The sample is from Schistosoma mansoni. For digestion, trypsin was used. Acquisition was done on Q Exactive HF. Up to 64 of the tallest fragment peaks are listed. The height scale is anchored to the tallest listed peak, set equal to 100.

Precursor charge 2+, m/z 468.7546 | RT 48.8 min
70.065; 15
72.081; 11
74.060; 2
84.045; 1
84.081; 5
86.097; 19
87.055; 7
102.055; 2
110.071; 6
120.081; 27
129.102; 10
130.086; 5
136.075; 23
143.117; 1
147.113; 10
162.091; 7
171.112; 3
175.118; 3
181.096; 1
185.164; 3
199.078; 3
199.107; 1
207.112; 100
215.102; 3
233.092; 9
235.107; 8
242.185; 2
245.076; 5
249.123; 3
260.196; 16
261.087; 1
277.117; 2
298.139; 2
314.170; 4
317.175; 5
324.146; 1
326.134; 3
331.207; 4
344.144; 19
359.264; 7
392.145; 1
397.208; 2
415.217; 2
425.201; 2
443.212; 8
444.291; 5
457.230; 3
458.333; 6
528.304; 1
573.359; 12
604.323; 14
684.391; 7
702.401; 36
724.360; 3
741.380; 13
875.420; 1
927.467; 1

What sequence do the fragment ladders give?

A precursor at m/z 468.7546 with charge 2+ means a neutral mass of 935.495 Da.

Beginning at water plus a proton (19.018), read the y ions from the C-terminus:
y1 147.113: +128.095 = K
y2 260.196: +113.083 = L/I
y3 359.264: +99.068 = V
y4 458.333: +99.069 = V
y5 573.359: +115.026 = D
y6 702.401: +129.042 = E
Beyond the last y ion, up to the whole peptide (MH+): 234.10 = possibly A + Y, or F + S, or H + P (order not shown)

Reading, N- to C-terminus: <gap 234.10>EDVVLK (unresolved stretches are given as masses). L is written for L/I.

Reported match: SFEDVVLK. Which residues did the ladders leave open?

SF accounts for the 234.10 gap (calc. 234.100).
Peptide mass: 935.496 Da (calculated).

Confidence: 99%
Fragment assignments: immonium V (72.081); immonium E-H2O (84.045); immonium K-NH3 (84.081); immonium L/I (86.097); immonium E (102.055); immonium F (120.081); y1-H2O (129.102); y1-NH3 (130.086); y1 (147.113); a2 (207.112); int(DV) (215.102); b2 (235.107); y2-H2O (242.185); int(ED) (245.076); int(FE-CO) (249.123); y2 (260.196); int(FE) (277.117); int(DVV) (314.170); int(EDV-H2O) (326.134); int(EDV) (344.144); y3 (359.264); int(FED) (392.145); int(EDVV) (443.212); y4 (458.333); y5 (573.359); y6-H2O (684.391); y6 (702.401)
Probable co-eluting peptide: YNPTWHC[Carbamidomethyl]IVGR, charge 3, m/z 468.23; its peaks: y1 (175.118); y3 (331.207); y4 (444.291); y5 (604.323); y6 (741.380)